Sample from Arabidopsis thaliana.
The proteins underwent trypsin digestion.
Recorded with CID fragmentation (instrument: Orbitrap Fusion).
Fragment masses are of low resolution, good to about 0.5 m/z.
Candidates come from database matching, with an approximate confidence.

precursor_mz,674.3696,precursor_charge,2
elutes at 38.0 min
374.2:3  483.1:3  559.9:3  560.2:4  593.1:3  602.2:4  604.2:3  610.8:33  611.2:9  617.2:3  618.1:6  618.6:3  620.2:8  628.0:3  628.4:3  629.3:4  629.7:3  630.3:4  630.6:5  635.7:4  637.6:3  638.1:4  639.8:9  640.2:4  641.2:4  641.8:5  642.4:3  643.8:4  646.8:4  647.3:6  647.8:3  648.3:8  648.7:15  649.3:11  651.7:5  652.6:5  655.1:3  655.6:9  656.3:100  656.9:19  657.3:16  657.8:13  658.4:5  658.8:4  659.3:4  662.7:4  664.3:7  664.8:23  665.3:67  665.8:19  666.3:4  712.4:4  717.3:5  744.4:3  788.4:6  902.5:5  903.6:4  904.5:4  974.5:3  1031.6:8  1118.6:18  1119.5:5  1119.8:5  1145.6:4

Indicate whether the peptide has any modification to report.
None.

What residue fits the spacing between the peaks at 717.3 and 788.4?
A difference of 71.1 is observed; it matches alanine (A), residue mass 71.0.

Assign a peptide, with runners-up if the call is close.
TKSNEAVLMGIGK
Match probability: 0.99
Other candidates: nothing close

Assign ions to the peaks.
y4 = 374.2; y7 = 717.3; y8 = 788.4; y11 = 1118.6; b5 = 560.2; b9 = 974.5; b7-H2O = 712.4; prec-H2O^2 = 665.3; y11 iso1 = 1119.5

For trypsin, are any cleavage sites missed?
1 in total, after K2.

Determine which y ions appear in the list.
y4, y7, y8 and y11.

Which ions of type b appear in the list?
b5 and b9.

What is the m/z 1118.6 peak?
m/z 1118.6 = y11; the last 11 residues (SNEAVLMGIGK), charge 1+.